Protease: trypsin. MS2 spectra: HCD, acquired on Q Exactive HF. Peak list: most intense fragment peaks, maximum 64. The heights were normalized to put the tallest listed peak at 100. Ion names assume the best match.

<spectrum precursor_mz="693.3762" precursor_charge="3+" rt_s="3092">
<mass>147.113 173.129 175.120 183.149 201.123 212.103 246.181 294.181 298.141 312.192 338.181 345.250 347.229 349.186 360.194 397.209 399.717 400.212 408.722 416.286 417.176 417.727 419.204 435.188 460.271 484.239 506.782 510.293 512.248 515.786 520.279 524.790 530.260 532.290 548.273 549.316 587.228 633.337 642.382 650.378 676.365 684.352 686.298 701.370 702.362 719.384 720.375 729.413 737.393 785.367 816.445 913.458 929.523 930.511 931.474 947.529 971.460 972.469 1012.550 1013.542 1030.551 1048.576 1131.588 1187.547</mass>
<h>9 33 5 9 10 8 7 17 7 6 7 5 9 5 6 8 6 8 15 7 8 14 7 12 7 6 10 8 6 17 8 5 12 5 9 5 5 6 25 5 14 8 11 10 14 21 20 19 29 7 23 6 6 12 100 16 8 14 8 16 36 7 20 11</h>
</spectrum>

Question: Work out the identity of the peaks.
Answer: 147.11 y1; 246.18 y2; 345.25 y3; 173.13 y3²⁺; 416.29 y4; 642.38 y6; 729.41 y7; 816.45 y8; 408.72 y8²⁺; 931.47 y9; 1131.59 y11; 549.32 b5; 737.39 b7; 417.73 b8²⁺; 947.53 b9; 1048.58 b10; 524.79 b10²⁺; 399.72 y8-H2O²⁺; 400.21 y8-NH3²⁺; 913.46 y9-H2O; 419.20 b4-NH3; 532.29 b5-NH3; 633.34 b6-NH3; 719.38 b7-H2O; 360.19 b7-H2O²⁺; 929.52 b9-H2O; 930.51 b9-NH3; 515.79 b10-H2O²⁺; 201.12 int(TV); 294.18 int(PIT-H2O); 298.14 int(PEA); 312.19 int(PIT); 397.21 int(PEAV)

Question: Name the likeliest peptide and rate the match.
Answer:
1) QGIHLTSPITVN(deam)SSPEAVVK (very high)

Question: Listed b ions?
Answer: b5, b7, b8, b9 and b10.

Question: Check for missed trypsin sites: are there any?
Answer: None were missed.

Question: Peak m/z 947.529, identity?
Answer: m/z 947.529 is identified as b9, representing the first 9 residues (QGIHLTSPI), charge 1+.

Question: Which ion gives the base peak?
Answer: m/z 931.474 is labelled y9, which refers to the last 9 residues (NSSPEAVVK), charge 1+.